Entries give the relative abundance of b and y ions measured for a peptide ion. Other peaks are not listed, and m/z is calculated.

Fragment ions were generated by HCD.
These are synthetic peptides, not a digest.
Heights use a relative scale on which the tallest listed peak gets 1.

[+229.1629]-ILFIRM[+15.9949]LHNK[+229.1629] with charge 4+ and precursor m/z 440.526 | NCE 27
376.276 [0.50](y(1)) 423.928 [0.50](b(8)^3) 456.338 [0.17](b(2)) 461.943 [0.33](b(9)^3) 490.319 [1.00](y(2)) 566.859 [0.33](b(7)^2) 603.407 [0.33](b(3)) 635.389 [0.17](b(8)^2)

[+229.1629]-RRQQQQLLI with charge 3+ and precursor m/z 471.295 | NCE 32
132.102 [0.21](y(1)) 245.186 [0.10](y(2)) 399.748 [0.02](b(4)^2) 463.778 [0.09](b(5)^2) 513.806 [0.19](y(8)^2) 527.807 [0.82](b(6)^2) 584.349 [1.00](b(7)^2) 640.891 [0.46](b(8)^2)

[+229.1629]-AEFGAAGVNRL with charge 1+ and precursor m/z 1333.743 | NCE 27
288.203 [0.05](y(2)) 301.207 [0.04](b(1)) 402.246 [0.07](y(3)) 558.336 [0.11](y(5)) 634.340 [0.05](b(4)) 705.377 [0.09](b(5)) 757.432 [0.06](y(8)) 776.414 [0.10](b(6))
904.500 [1.00](y(9)) 932.504 [0.13](b(8)) 1046.547 [0.08](b(9)) 1202.648 [0.44](b(10))

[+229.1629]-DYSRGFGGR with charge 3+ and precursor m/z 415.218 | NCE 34
175.119 [0.29](y(1)) 218.619 [0.10](y(4)^2) 232.140 [0.07](y(2)) 247.130 [0.02](y(5)^2) 289.162 [0.62](y(3)) 325.180 [0.07](y(6)^2) 345.197 [0.74](b(1)) 368.696 [0.09](y(7)^2)
376.200 [0.36](b(4)^2) 404.711 [0.06](b(5)^2) 436.230 [0.16](y(4)) 450.228 [1.00](y(8)^2) 478.245 [0.05](b(6)^2) 493.252 [0.46](y(5)) 506.756 [0.10](b(7)^2) 508.260 [0.22](b(2))
535.267 [0.22](b(8)^2) 595.292 [0.10](b(3))

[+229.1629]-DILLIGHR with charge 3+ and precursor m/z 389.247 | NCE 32
156.593 [0.04](y(2)^2) 175.119 [0.30](y(1)) 185.103 [0.04](y(3)^2) 241.645 [0.07](y(4)^2) 312.178 [0.07](y(2)) 345.197 [0.36](b(1)) 369.199 [0.75](y(3)) 458.281 [0.91](b(2))
482.283 [0.63](y(4)) 571.365 [1.00](b(3)) 595.367 [0.23](y(5)) 684.449 [0.30](b(4))

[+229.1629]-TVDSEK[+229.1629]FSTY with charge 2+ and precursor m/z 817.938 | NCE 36
182.081 [0.02](y(1)) 283.129 [0.03](y(2)) 331.218 [0.46](b(1)) 430.286 [0.20](b(2)) 545.313 [1.00](b(3)) 559.827 [0.32](b(6)^2) 632.345 [0.13](b(4)) 633.361 [0.28](b(7)^2)
676.877 [0.27](b(8)^2) 727.401 [0.18](b(9)^2) 761.388 [0.29](b(5)) 874.487 [0.20](y(5)) 1003.530 [0.06](y(6)) 1090.562 [0.38](y(7)) 1205.589 [0.16](y(8)) 1304.657 [0.15](y(9))

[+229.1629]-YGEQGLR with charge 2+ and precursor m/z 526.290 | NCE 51
175.119 [1.00](y(1)) 288.203 [0.05](y(2)) 345.224 [0.07](y(3)) 393.234 [0.23](b(1)) 450.255 [0.29](b(2)) 473.283 [0.14](y(4)) 579.298 [0.47](b(3)) 659.347 [0.08](y(6))
707.356 [0.14](b(4)) 764.378 [0.08](b(5))

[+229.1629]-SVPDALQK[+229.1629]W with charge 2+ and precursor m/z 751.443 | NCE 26
317.202 [0.27](b(1)) 416.271 [0.99](b(2)) 543.811 [0.06](y(7)^2) 562.355 [0.14](y(2)) 593.345 [0.04](y(8)^2) 628.350 [0.63](b(4)) 649.398 [0.67](b(8)^2) 690.414 [0.14](y(3))
699.387 [0.07](b(5)) 803.498 [0.08](y(4)) 812.472 [0.10](b(6)) 874.535 [0.55](y(5)) 940.530 [0.08](b(7)) 989.562 [0.03](y(6)) 1086.615 [1.00](y(7)) 1185.683 [0.11](y(8))